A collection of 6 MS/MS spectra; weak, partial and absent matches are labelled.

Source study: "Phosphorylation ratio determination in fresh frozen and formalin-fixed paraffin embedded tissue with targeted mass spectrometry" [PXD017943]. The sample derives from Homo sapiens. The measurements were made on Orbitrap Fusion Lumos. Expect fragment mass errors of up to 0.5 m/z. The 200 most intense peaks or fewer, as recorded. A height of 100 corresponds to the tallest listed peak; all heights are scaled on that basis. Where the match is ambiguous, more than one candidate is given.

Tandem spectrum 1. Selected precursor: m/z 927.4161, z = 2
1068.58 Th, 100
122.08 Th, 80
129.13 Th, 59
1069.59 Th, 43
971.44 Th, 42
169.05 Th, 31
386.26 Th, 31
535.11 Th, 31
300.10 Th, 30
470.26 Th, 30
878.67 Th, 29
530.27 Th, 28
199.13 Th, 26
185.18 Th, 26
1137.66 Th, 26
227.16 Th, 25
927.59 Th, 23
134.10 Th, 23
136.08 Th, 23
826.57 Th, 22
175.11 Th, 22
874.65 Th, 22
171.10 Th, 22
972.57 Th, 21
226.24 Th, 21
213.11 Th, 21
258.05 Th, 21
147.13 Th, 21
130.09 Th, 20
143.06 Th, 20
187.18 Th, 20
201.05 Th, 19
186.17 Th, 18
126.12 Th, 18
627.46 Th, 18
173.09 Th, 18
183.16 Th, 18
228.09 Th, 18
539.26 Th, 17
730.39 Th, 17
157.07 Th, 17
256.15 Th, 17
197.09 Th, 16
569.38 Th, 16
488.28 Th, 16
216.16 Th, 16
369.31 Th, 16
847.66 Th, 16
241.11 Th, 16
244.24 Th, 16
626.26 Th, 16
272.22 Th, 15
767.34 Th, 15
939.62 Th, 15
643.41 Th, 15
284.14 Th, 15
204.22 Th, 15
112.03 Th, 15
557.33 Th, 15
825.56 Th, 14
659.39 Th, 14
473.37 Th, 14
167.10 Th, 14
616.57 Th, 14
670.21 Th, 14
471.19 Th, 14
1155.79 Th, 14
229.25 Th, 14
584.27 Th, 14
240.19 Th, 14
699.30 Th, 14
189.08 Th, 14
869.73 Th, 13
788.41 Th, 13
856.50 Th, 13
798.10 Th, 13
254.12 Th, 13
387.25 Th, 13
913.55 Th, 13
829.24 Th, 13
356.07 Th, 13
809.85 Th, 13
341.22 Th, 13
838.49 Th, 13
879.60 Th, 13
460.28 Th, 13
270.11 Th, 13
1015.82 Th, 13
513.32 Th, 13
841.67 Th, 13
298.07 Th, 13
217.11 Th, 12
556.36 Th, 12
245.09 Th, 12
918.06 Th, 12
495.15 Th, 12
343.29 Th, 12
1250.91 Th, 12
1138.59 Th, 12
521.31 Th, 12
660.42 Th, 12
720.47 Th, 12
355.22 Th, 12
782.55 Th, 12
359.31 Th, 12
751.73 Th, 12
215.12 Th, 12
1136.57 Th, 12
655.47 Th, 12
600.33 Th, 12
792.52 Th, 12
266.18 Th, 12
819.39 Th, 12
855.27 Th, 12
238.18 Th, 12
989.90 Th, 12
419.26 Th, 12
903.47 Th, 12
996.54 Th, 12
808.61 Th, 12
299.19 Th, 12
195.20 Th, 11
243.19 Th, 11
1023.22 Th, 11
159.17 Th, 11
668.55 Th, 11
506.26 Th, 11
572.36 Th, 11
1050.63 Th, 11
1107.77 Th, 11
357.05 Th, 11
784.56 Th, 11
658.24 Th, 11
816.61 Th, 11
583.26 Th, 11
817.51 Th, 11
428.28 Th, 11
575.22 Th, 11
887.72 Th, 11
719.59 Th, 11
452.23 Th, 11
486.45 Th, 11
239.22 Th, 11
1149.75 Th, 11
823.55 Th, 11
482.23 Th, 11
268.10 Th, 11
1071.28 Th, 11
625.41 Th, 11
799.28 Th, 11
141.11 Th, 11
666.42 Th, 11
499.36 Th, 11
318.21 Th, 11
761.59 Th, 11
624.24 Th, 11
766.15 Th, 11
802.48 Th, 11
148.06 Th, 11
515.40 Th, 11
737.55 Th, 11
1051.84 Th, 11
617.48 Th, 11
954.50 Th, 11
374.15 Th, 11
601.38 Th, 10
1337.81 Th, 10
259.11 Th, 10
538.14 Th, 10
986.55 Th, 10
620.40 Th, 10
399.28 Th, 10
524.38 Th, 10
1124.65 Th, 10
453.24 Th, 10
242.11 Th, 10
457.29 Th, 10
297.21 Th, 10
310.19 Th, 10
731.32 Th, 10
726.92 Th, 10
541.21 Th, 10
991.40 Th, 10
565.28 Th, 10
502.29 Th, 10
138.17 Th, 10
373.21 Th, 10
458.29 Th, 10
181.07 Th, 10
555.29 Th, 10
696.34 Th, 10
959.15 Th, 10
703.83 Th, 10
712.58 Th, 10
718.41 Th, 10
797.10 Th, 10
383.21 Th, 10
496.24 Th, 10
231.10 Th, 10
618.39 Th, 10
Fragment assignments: 171.10 b2-H2O, 175.11 y1, 189.08 b2, 300.10 b3-H2O, 318.21 b3, 386.26 y3, 488.28 b5-H3PO4, 530.27 y5, 535.11 y11++, 643.41 y6, 699.30 b6, 730.39 y7, 731.32 y7 isotope, 971.44 y10, 972.57 y10 isotope, 1068.58 y11, 1069.59 y11 isotope
Candidates:
* TSET[Phospho]SISPPGSSIGSPNR (30%)
* TSETSIS[Phospho]PPGSSIGSPNR (30%)
* TSETS[Phospho]ISPPGSSIGSPNR (20%)
* TS[Phospho]ETSISPPGSSIGSPNR (10%)
Localization is not certain.

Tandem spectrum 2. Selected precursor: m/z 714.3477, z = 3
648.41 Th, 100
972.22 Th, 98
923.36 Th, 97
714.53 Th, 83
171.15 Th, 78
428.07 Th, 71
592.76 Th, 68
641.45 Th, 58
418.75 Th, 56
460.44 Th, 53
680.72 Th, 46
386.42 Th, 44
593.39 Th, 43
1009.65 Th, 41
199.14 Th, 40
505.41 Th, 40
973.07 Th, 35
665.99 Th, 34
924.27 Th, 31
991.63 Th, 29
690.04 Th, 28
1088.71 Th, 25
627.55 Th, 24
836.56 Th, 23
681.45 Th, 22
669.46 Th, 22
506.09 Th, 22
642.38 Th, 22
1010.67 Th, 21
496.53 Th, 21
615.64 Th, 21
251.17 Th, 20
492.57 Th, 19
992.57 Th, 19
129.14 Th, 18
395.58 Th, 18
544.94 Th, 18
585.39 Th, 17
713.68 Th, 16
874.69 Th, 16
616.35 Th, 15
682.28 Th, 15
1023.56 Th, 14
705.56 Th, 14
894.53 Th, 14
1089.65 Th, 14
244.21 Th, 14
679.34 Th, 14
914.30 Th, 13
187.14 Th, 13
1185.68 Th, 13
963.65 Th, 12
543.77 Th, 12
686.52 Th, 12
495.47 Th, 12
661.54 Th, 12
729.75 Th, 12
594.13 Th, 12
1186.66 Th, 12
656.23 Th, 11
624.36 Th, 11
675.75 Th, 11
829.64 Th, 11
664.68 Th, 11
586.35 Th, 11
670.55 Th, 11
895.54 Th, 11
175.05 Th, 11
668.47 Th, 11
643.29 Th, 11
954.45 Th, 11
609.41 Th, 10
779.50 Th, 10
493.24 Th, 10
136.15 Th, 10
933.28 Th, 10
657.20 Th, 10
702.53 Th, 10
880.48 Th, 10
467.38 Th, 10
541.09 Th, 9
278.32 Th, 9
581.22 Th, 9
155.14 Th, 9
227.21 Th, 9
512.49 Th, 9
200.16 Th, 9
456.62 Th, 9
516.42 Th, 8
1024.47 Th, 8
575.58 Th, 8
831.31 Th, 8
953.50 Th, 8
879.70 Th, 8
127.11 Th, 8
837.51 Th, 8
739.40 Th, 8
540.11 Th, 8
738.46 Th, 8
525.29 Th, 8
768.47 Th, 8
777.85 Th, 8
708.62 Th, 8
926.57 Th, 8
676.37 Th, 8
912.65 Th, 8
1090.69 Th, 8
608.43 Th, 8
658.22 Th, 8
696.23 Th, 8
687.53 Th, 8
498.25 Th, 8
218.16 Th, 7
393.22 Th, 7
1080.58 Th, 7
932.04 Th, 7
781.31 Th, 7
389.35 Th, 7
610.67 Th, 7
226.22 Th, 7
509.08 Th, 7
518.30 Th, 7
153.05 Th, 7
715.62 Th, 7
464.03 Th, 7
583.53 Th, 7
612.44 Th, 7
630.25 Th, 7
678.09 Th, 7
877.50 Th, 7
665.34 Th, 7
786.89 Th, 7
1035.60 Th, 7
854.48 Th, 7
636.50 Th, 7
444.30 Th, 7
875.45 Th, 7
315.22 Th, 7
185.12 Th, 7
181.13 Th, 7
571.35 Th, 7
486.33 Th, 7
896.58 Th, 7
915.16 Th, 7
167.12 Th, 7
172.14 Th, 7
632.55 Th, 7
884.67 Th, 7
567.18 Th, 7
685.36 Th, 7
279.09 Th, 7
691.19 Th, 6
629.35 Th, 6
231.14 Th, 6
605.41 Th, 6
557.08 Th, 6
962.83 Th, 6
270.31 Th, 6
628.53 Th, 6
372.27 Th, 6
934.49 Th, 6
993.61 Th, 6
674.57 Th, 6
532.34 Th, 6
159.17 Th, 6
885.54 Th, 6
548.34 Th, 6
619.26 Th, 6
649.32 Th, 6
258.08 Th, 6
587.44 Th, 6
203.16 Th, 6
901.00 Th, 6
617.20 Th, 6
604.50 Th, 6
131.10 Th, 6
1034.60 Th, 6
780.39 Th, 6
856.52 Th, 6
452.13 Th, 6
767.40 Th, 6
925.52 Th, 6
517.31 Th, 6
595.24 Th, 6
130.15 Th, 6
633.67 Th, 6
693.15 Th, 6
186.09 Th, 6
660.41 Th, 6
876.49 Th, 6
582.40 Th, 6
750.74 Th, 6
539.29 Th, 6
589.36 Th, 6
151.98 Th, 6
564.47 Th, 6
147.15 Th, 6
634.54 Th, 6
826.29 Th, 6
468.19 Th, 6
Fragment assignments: 171.15 a2, 175.05 y1, 199.14 b2, 389.35 y3, 505.41 y9++, 585.39 y5 or b6, 679.34 b14-H3PO4++, 680.72 y19+++ or y13-H3PO4++, 686.52 y6, 829.64 y15++, 874.69 y17-H3PO4++, 894.53 y8-H2O, 912.65 y8, 923.36 y17++, 972.22 y18++, 1009.65 y9, 1010.67 y9 isotope
Candidates:
* TPPSTTVGSHS[Phospho]PPETPVLTR (85%)
* TPPSTTVGS[Phospho]HSPPETPVLTR (10%)
Localization is not certain.
Formula: C89H146N25O34P
Cleavages seen: 8 of 19

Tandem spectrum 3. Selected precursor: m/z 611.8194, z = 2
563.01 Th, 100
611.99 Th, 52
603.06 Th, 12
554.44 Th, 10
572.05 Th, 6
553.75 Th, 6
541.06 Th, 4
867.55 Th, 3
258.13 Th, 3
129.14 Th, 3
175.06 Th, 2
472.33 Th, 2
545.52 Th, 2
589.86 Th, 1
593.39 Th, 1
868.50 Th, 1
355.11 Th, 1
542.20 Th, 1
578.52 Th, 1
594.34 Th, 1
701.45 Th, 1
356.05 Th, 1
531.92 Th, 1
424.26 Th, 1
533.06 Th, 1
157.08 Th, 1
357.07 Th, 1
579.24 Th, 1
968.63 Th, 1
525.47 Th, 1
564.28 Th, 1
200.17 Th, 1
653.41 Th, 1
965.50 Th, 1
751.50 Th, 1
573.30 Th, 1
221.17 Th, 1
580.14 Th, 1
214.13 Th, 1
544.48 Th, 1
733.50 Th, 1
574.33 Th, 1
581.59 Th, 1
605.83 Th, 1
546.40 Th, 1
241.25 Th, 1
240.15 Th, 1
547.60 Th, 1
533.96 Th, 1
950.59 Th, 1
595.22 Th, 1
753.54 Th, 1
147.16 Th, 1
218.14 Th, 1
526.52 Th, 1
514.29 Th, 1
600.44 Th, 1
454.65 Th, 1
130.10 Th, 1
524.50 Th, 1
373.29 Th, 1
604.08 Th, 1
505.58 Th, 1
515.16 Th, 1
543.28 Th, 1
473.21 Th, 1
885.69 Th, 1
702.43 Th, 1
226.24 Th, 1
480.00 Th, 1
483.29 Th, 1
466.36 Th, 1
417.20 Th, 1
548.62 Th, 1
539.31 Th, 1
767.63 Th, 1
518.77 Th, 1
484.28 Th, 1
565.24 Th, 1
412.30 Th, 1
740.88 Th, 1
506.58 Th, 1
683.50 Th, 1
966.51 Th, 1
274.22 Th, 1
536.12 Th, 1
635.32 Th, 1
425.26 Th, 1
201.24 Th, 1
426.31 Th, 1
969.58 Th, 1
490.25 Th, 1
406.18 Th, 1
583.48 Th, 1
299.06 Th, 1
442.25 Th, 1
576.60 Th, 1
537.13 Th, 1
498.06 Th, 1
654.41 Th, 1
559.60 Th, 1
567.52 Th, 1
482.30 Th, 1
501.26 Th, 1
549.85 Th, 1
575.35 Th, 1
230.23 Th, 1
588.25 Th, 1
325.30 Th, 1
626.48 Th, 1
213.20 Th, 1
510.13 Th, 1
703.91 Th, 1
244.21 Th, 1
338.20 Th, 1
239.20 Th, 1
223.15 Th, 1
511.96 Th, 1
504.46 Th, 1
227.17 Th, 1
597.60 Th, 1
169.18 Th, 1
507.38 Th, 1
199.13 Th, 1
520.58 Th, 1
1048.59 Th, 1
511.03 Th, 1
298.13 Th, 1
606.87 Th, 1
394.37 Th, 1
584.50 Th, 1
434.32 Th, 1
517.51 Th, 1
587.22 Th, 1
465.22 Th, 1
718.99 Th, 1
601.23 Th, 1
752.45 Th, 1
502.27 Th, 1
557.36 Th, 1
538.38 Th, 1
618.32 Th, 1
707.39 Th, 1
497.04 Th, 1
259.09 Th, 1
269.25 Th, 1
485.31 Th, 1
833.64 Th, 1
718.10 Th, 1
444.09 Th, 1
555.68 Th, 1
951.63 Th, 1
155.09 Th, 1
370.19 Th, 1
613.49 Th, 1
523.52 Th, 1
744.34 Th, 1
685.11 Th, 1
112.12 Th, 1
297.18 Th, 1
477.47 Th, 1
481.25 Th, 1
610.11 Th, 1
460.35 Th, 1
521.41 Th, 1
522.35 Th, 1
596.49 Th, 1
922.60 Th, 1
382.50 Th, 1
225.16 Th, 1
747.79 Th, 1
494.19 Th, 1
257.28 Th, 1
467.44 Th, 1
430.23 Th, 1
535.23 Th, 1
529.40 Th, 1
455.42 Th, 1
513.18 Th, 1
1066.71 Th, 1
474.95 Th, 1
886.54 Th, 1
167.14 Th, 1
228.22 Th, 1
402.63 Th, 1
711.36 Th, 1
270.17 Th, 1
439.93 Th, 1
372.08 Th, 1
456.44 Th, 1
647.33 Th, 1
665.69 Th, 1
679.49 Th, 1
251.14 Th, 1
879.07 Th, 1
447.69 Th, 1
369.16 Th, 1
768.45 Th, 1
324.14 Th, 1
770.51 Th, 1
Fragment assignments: 129.14 a1, 175.06 y1, 258.13 b2, 472.33 y4, 473.21 y4 isotope, 563.01 precursor-H3PO4++, 603.06 precursor-H2O++, 867.55 y8-H3PO4, 868.50 y8-H3PO4 isotope
Candidates:
* RTPS[Phospho]TKPTVR (90%)
* RTPST[Phospho]KPTVR (5%)
Localization is not certain.
Formula: C48H88N17O18P
Cleavages seen: 3 of 9

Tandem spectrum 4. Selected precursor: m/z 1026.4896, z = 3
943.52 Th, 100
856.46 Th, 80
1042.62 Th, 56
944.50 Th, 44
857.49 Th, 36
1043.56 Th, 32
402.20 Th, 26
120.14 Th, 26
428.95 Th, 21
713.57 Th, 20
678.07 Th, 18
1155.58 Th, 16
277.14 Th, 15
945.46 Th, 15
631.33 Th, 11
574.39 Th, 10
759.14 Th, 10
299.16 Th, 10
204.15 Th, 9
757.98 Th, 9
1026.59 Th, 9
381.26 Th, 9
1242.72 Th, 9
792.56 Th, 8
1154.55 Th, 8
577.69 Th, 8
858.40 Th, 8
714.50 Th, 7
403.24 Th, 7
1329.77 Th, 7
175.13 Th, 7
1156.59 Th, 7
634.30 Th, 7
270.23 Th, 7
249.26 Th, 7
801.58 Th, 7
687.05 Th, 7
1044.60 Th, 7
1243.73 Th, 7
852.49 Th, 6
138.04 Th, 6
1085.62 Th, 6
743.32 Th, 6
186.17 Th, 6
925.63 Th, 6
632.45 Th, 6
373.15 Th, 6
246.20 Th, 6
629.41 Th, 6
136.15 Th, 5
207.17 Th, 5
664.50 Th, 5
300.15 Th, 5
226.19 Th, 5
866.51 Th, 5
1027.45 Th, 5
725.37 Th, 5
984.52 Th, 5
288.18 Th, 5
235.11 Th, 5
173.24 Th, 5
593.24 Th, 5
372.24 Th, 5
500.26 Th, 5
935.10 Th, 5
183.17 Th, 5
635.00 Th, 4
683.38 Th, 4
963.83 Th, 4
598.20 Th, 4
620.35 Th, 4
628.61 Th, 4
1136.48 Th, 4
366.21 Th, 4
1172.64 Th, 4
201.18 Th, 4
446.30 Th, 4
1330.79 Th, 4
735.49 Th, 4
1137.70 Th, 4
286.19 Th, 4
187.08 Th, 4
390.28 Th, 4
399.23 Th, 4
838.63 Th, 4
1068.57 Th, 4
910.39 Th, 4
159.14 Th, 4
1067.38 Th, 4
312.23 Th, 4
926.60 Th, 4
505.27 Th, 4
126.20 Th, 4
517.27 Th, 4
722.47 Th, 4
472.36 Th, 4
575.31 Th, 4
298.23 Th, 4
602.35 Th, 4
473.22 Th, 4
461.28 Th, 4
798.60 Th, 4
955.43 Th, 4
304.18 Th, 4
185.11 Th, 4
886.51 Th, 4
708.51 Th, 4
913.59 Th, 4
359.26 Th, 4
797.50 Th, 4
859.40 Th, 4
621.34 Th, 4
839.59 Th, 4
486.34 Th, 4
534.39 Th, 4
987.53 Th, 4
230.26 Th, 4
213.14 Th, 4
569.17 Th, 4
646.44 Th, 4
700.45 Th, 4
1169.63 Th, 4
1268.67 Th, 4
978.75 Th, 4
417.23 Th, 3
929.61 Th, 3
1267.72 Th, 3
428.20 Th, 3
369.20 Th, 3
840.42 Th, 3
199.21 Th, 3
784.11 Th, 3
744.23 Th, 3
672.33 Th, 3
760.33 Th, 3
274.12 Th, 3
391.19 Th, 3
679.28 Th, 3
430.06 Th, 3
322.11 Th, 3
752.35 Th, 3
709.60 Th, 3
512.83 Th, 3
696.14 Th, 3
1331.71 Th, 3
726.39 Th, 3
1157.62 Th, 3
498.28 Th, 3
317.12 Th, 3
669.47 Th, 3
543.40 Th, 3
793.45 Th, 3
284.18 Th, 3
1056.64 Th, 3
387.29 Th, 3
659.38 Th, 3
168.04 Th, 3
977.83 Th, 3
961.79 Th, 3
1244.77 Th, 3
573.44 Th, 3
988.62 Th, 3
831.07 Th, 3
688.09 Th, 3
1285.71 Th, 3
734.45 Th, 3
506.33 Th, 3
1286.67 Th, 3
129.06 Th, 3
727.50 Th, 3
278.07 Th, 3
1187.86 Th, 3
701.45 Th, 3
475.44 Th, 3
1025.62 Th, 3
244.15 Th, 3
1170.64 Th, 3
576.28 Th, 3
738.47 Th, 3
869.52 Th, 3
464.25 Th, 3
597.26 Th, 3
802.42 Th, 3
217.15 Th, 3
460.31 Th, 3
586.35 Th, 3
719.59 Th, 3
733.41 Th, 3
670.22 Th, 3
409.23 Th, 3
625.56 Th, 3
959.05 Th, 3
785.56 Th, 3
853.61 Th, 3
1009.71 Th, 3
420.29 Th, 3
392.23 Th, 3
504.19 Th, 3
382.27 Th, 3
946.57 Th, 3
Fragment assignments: 120.14 imm. F, 136.15 imm. Y, 175.13 y1, 246.20 y2, 277.14 b2, 390.28 b3, 402.20 y4, 403.24 y4 isotope, 428.95 y9++, 505.27 b4, 517.27 y5, 574.39 y6, 575.31 y6 isotope, 631.33 y7, 632.45 y7 isotope, 672.33 b5, 757.98 b14++, 759.14 y8, 760.33 y8 isotope, 792.56 b15-H2O++, 856.46 y9, 857.49 y9 isotope, 943.52 y10, 944.50 y10 isotope, 984.52 b8, 1042.62 y11, 1043.56 y11 isotope, 1154.55 b10-H2O, 1155.58 y12, 1156.59 y12 isotope, 1242.72 y13, 1243.73 y13 isotope
Candidates:
* IYIDS[Phospho]PTNTSISAASFSSLVSPQGGDGVAR (55%)
* IYIDSPT[Phospho]NTSISAASFSSLVSPQGGDGVAR (30%)
* IYIDSPTNT[Phospho]SISAASFSSLVSPQGGDGVAR (5%)
Localization is not certain.

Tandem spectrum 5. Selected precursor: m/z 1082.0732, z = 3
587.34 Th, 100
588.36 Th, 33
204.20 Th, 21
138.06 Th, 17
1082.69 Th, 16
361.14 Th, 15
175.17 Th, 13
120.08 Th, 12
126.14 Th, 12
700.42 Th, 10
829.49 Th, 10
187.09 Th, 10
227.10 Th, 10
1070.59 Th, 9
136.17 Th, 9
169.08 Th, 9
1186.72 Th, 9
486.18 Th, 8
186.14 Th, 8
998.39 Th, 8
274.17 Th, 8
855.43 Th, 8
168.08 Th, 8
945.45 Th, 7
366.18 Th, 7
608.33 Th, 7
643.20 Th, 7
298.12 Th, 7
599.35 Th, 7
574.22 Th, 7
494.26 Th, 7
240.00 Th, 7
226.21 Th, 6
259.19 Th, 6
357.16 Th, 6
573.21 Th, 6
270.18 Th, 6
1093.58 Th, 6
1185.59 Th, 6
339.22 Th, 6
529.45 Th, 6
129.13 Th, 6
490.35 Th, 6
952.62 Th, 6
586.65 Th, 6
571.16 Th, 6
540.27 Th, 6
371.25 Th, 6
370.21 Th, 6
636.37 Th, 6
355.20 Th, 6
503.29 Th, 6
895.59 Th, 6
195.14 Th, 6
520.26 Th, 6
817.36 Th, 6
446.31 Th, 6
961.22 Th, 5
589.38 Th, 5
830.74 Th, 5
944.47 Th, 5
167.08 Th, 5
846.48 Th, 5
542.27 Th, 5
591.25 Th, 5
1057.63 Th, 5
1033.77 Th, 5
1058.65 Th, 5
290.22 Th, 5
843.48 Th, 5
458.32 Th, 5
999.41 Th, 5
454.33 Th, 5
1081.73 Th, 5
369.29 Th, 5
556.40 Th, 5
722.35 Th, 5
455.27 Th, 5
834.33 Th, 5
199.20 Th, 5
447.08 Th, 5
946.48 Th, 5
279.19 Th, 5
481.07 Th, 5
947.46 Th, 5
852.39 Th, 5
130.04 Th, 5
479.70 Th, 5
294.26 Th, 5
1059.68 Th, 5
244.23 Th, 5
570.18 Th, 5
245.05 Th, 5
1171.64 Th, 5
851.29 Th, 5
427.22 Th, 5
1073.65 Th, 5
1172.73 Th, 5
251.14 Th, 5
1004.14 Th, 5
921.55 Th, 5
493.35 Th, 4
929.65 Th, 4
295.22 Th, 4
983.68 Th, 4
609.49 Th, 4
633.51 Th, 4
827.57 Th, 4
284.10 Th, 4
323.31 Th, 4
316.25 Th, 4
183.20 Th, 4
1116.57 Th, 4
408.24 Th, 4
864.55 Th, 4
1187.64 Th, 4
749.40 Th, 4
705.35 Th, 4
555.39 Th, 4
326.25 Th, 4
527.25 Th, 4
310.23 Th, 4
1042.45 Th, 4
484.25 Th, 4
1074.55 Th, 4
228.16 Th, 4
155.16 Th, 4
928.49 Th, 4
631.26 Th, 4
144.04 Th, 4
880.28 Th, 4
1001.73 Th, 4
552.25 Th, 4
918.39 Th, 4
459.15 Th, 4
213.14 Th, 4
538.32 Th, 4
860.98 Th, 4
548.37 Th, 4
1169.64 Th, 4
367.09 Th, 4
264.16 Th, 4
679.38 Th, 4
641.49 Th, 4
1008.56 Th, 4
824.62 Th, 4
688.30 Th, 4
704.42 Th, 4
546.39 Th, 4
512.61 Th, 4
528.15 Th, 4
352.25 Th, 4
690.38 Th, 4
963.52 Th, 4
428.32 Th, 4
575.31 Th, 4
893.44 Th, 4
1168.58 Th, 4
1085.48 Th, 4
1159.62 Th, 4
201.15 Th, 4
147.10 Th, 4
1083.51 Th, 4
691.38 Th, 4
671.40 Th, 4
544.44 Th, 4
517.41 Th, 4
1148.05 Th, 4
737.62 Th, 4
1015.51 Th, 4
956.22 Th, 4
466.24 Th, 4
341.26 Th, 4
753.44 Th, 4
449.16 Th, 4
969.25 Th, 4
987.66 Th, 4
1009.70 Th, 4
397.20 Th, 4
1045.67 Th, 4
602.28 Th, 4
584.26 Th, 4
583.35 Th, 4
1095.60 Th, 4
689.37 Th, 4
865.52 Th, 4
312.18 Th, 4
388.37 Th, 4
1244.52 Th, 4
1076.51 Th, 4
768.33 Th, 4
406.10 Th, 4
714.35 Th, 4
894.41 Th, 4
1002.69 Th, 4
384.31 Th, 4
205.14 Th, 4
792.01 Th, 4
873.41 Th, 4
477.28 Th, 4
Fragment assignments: 120.08 imm. F, 136.17 imm. Y, 175.17 y1, 279.19 b2, 290.22 y2, 361.14 y3, 490.35 y4, 494.26 b4, 587.34 y5, 588.36 y5 isotope, 608.33 b5, 700.42 y6, 722.35 b6, 829.49 y7, 944.47 y8, 1070.59 y10-H3PO4, 1168.58 y10, 1185.59 y11-H3PO4
Candidates:
* YDTNNNEEEEGEQFDFDS[Phospho]GDEIPEADR (99%)
Formula: C130H183N34O62P
Cleavages seen: 13 of 26

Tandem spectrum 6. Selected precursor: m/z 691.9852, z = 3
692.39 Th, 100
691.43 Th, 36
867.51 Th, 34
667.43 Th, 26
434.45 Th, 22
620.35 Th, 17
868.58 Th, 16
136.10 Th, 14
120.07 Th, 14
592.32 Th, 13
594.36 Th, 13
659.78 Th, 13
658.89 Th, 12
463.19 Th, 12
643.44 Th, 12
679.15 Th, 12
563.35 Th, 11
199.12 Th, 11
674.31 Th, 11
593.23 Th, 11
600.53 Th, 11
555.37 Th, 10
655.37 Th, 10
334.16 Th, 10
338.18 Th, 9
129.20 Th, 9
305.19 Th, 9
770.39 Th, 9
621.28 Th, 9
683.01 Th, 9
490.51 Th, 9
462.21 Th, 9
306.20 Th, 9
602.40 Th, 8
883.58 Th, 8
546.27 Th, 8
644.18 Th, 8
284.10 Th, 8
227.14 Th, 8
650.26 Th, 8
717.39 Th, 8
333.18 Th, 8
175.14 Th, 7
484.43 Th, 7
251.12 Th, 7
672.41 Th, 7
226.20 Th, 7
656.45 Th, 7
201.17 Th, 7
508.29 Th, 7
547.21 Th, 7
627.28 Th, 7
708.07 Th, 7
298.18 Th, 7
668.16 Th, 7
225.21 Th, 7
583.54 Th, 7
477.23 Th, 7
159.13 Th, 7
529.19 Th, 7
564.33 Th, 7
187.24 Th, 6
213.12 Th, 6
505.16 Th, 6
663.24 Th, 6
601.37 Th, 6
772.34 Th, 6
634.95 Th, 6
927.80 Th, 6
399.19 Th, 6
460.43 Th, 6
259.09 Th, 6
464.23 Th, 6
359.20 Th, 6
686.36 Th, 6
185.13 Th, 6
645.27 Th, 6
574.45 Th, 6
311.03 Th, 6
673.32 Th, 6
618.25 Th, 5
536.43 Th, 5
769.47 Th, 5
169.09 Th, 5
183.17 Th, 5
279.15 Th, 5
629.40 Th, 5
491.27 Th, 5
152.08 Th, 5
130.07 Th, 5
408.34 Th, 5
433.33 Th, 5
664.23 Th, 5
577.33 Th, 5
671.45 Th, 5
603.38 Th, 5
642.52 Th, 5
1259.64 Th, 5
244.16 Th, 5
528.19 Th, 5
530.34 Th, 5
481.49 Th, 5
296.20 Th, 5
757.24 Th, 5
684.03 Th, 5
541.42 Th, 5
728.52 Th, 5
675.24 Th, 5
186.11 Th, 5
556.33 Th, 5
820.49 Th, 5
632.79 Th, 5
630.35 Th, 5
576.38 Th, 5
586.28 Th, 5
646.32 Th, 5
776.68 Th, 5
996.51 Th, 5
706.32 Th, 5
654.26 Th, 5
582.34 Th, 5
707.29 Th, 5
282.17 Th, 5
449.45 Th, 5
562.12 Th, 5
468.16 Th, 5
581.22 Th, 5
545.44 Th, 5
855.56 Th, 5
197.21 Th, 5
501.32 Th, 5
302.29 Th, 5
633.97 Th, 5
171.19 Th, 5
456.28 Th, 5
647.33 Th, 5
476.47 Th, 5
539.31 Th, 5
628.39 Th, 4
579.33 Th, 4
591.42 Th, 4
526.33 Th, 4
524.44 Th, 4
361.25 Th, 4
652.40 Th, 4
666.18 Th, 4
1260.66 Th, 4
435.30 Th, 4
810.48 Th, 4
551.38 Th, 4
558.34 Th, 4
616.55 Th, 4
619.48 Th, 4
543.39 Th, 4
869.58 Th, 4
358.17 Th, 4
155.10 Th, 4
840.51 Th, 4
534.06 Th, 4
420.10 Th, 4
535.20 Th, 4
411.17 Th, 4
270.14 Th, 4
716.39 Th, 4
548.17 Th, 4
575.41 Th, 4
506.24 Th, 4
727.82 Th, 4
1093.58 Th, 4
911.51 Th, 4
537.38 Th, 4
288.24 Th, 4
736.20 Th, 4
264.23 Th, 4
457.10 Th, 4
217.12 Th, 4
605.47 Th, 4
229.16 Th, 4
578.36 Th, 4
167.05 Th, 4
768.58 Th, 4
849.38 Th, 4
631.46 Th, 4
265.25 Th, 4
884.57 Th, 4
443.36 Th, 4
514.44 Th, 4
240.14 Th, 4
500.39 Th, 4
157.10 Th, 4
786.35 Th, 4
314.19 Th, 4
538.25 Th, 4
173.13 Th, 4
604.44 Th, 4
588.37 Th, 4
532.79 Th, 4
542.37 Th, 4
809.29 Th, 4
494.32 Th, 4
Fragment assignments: 120.07 imm. F, 175.14 y1, 225.21 b2, 338.18 b3, 434.45 y7++, 508.29 y4, 563.35 b5, 620.35 b6, 621.28 b6 isotope, 655.37 y5, 659.78 precursor-H3PO4+++, 679.15 y12-H3PO4++ or y11++, 717.39 b7, 727.82 y12++, 770.39 y6, 867.51 y7, 868.58 y7 isotope, 996.51 y8, 1093.58 y9
Candidates:
* HSLPQGPPS[Phospho]PEPDFSVFR (99%)
Formula: C91H133N24O30P
Cleavages seen: 12 of 17